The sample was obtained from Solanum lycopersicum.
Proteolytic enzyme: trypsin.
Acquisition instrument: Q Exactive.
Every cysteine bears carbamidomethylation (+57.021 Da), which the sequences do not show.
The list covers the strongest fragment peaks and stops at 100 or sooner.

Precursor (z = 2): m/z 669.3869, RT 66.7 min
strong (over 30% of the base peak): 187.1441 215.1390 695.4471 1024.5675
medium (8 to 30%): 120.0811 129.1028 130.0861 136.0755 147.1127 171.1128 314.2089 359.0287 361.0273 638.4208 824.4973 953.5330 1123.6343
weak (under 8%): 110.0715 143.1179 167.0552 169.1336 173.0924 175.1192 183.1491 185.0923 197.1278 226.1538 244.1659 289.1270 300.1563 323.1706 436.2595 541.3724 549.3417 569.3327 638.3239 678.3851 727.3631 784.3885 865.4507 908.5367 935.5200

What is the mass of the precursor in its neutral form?
Subtract 1.00728 from the m/z and multiply the result by 2: 1336.759 Da.

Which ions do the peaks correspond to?
mz,ion
147.1127,y1 +K
541.3724,y5
638.4208,y6 +P
695.4471,y7 +G
824.4973,y8 +E
953.5330,y9 +E
1024.5675,y10 +A
1123.6343,y11 +V
215.1390,b2 +TI
314.2089,b3 +V
129.1028,y1-H2O
130.0861,y1-NH3
935.5200,y9-H2O
197.1278,b2-H2O
187.1441,a2
143.1179,int(VA-CO)
171.1128,int(VA)
300.1563,int(VAE)
323.1706,int(GPPA)

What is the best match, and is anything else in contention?
TIVAEEGPPALLK (99%)

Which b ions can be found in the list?
b2 and b3.

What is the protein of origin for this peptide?
S-adenosylmethionine transporter (A0A3Q7G5E9), residues 320 to 332.

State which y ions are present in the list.
y1, y5, y6, y7, y8, y9, y10 and y11.